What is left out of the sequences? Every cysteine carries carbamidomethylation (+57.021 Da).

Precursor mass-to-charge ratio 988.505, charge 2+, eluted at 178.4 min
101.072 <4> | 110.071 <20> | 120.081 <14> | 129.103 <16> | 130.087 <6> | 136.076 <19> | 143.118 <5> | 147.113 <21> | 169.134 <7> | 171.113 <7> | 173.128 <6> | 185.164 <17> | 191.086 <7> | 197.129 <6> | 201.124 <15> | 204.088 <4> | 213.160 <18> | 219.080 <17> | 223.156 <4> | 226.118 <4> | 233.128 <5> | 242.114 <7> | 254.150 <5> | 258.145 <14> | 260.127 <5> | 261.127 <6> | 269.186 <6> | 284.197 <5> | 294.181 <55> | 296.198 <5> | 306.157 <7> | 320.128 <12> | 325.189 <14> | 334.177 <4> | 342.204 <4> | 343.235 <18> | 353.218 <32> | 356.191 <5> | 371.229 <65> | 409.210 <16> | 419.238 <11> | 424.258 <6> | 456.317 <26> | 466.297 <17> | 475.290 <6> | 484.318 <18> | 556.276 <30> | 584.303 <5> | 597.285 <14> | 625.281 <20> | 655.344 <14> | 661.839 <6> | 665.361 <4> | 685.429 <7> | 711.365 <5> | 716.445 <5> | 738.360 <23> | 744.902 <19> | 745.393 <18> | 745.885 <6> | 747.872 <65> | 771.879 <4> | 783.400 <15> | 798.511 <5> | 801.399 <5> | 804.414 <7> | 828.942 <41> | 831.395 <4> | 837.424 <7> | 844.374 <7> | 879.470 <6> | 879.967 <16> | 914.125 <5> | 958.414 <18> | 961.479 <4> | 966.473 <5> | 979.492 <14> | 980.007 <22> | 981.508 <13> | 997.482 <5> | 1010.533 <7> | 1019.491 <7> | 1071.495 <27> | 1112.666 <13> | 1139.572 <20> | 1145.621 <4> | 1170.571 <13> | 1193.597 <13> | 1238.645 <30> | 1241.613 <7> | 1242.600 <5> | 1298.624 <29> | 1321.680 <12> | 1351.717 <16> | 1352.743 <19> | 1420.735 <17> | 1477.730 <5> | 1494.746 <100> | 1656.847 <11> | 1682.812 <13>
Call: SMTPAHIVENIQVFDFK, confident
Chemical formula: C90H138N22O26S
Cleavages seen: 13 of 16
Neutral mass: 1974.995 Da
Fragment ions:
Imm-Q 101.072
Imm-H 110.071
Imm-F 120.081
y1-H2O 129.103
y1-NH3 130.087
y1 147.113
a2 191.086
b2 219.080
y2 294.181
internal PAH 306.157
b3 320.128
internal IVE 342.204
internal NIQ 356.191
y3 409.210
internal PAHI 419.238
y4 556.276
a6 597.285
b6 625.281
y5 655.344
b7 738.360
y12++ 744.902
y6 783.400
y14++ 828.942
b8 837.424
y15++ 879.470
b9 966.473
prec-H2O++ 979.492
y8 1010.533
y9 1139.572
b11 1193.597
y10 1238.645
b12 1321.680
y11 1351.717
b13 1420.735
b15 1682.812

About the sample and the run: The sample analysed here came from Homo sapiens. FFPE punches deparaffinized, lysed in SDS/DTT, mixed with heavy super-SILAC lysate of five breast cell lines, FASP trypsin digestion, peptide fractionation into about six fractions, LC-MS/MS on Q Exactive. The sample: material: breast tumour tissue (FFPE) spiked with super-SILAC mix. Enzyme: trypsin. Tandem mass spectra were obtained by HCD.